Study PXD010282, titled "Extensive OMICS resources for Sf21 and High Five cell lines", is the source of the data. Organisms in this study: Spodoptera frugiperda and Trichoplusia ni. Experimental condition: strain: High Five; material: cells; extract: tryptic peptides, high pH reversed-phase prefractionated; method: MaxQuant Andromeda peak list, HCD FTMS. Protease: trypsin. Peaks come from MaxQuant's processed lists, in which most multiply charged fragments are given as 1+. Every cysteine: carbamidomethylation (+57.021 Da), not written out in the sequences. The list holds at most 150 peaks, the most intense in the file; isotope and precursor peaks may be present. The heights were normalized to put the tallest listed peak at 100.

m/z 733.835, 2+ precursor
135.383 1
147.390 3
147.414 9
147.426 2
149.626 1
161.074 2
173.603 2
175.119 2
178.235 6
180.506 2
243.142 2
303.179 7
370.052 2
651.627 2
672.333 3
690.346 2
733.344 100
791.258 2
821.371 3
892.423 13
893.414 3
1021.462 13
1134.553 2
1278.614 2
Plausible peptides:
#1 GMGSLEAMENKDGK: good, 90%
Modified residues: none; Molecular formula: C58H99N17O23S2; Backbone bonds with an ion: 6 of 13; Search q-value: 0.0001
Peaks accounted for: 1021.462 (y9), 892.423 (y8), 821.371 (y7), 672.333 (y6-H2O), 690.346 (y6), 1278.614 (y12), 1134.553 (y10), 161.074 (a2)